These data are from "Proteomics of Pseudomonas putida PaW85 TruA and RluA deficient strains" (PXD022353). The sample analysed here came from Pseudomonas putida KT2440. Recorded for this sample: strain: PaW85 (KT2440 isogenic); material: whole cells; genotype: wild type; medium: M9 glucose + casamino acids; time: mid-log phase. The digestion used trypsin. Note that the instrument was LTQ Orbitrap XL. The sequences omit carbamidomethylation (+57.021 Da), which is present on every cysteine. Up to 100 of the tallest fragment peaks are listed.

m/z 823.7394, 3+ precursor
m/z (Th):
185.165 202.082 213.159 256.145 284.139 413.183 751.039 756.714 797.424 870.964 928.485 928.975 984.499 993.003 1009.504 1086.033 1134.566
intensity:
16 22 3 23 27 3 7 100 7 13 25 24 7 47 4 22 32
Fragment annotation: 797.424 y15 2+, 870.964 y16 2+ +F, 928.485 y17 2+ +D, 993.003 y18 2+ +E, 1086.033 y19 2+ +W, 1134.566 y20 2+ +P, 756.714 y20 3+, 202.082 b2 +SN, 984.499 y18-NH3 2+, 256.145 PW-CO internal, 284.139 PW internal, 413.183 PWE internal
Call: SNPWEDFSGQFNKGDKITGTIK
Estimated probability: 0.90
Not ruled out: none found
Mods: none
Chemical formula: C110H165N29O36
Calculated mass: 2468.1972 Da
Error: -0.3 ppm
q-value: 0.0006
Protein: 30S ribosomal protein S1 (rpsA, Q88M03)
Location: 369-390
Organism: Pseudomonas putida
Neutral mass: 2468.196 Da
Order taken from the database: S1-N2, S8-K22